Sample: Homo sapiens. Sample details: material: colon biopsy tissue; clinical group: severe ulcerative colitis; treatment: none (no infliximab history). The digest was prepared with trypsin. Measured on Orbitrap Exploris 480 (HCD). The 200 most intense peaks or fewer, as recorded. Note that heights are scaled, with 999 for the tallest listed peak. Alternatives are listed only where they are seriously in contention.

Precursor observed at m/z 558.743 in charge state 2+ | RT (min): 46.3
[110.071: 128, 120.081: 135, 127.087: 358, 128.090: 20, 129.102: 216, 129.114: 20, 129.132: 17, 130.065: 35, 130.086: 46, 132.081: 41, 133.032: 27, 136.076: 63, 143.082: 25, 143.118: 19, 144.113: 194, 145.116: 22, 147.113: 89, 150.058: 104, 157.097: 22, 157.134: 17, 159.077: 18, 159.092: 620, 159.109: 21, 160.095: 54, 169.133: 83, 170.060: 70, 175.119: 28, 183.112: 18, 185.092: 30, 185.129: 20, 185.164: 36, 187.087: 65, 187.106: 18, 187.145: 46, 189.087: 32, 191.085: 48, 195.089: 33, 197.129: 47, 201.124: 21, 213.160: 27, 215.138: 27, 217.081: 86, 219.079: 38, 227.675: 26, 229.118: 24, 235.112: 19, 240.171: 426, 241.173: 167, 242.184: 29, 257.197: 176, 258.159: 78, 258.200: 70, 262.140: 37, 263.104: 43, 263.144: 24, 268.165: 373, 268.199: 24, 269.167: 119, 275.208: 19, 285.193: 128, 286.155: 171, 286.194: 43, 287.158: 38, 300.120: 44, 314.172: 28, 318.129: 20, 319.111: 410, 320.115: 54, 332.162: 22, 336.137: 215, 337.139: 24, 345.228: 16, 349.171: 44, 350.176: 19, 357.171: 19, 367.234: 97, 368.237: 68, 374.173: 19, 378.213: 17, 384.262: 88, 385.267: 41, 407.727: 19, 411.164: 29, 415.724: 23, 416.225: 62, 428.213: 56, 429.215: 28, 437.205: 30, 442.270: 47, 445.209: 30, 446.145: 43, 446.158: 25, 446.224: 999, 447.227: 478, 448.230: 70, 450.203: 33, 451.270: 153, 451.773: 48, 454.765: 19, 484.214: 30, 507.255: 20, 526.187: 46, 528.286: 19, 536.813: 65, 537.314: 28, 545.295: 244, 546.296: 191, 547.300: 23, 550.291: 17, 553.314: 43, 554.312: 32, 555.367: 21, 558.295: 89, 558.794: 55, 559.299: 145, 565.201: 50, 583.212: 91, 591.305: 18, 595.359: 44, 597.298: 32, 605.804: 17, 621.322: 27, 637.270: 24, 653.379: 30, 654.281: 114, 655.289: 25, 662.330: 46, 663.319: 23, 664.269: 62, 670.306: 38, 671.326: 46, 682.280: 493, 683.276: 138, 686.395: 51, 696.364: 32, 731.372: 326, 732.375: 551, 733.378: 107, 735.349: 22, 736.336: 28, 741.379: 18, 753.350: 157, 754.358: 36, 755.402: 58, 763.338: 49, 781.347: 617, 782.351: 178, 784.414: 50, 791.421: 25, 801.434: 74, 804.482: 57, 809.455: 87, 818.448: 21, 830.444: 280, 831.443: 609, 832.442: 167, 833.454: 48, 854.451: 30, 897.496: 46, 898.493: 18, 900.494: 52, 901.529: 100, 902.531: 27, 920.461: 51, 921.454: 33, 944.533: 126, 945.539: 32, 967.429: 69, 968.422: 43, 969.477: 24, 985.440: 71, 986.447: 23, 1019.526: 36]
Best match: HGTDDGVVWM, 0.99
Modified residues: none; Explained intensity: 21%; Bond coverage: 7 of 9; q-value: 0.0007; Source protein: Fibrinogen beta chain (FGB, P02675); Position in protein: 459-468; Observed mass: 1115.471 Da; Cleavage: one end was not made by the enzyme
Annotation:
* 159.092 = imm(W)
* 781.347 = b(8)+
* 682.280 = b(7)+
* 336.137 = y(2)+
* 782.351 = b(8)+ isotope
* 753.350 = a(8)+
* 110.071 = imm(H)
* 654.281 = a(7)+
* 150.058 = y(1)+
* 583.212 = b(6)+
* 967.429 = b(9)+
* 664.269 = b(7)-H2O+
* 160.095 = imm(W) isotope
* 565.201 = b(6)-H2O+
* 763.338 = b(8)-H2O+
* 526.187 = b(5)+
* 754.358 = a(8)+ isotope
* 195.089 = b(2)+
* 484.214 = b(9)++
* 411.164 = b(4)+
* 655.289 = a(7)+ isotope
* 337.139 = y(2)+ isotope
* 318.129 = y(2)-H2O+
* 591.305 = y(5)+